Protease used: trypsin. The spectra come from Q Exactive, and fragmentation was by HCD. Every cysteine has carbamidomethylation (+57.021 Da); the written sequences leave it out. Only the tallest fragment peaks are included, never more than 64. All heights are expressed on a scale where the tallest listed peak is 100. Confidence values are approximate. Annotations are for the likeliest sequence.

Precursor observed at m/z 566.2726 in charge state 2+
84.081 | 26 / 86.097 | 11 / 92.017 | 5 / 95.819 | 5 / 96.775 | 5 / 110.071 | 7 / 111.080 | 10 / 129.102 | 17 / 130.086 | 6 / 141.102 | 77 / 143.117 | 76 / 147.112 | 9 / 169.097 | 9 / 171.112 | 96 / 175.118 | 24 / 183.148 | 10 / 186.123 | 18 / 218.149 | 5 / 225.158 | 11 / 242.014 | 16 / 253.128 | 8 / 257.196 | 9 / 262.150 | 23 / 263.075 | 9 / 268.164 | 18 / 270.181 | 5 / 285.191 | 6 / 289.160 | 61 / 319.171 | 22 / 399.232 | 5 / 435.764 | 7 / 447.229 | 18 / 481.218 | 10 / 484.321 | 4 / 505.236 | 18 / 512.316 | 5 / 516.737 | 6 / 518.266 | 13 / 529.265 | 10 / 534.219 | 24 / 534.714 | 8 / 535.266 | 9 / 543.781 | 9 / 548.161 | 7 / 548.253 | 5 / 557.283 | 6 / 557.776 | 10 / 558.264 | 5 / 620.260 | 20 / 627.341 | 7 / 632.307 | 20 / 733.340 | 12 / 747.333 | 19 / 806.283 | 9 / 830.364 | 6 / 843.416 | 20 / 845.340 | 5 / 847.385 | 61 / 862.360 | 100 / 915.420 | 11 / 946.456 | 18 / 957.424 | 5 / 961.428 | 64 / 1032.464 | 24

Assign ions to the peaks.
y1 +R 175.118 | y2 +S 262.150 | y3 +G 319.171 | y4 +Q 447.229 | y5 +A 518.266 | y6 +N 632.307 | y7 +D 747.333 | y8 +S(fo) 862.360 | y9 +V 961.428 | y9^2+ 481.218 | y10 +A 1032.464 | y10^2+ 516.737 | b2 +VA 171.112 | b3 +V 270.181 | b10 957.424 | y8-NH3 845.340 | a2 143.117

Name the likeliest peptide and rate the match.
#1 VAVS(fo)DNAQGSR (confidence 90%)

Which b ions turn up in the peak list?
b2, b3 and b10.